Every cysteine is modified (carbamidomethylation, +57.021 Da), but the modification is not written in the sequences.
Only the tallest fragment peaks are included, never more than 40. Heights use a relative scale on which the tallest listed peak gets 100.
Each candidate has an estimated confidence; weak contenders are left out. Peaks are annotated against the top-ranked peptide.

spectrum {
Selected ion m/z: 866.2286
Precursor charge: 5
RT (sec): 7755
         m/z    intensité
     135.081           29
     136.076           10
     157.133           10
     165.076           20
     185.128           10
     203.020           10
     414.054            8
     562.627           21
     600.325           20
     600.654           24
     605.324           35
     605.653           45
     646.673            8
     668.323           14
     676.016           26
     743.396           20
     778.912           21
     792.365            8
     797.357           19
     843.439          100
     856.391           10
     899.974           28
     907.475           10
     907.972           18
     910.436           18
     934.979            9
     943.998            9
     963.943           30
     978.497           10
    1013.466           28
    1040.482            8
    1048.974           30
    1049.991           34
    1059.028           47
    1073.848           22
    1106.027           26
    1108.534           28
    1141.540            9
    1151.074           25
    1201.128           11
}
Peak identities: y5+ at 668.323; y6+ at 797.357; y7+ at 910.436; y9+ at 1108.534; y14++ at 856.391; y16++ at 963.943; y17++ at 1013.466; y18++ at 1048.974; b14++ at 743.396; b15++ at 778.912; b16++ at 843.439; b16+++ at 562.627; b17++ at 899.974; b17+++ at 600.325; b20++ at 1059.028; b22++ at 1151.074; y18-NH3++ at 1040.482; b18-NH3++ at 934.979; internal-AL-CO at 157.133; internal-AL at 185.128; imm(Y) at 136.076
Candidate: NLIRDNRVVYGGGAAEISCALAVSQEADKCPTLEQYAMR via the M+1 peak
P(correct): 0.90
Modified residues: only the fixed ones
Formula: C182H297N55O61S3
Theoretical neutral mass: 4325.0991 Da
Matched intensity: 58%
Cleavages seen: 13 of 38
From protein: T-complex protein 1 subunit epsilon (CCT5, P48643)
Precursor neutral mass: 4326.107 Da (M+1 peak)

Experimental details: Sample source (organism): Homo sapiens. Sample conditions: material: UPS1 protein standard spike-in; dose: 100 fmol UPS1; method: Q Exactive shotgun LC-MS/MS. The sample was digested using trypsin. Fragmentation technique: HCD.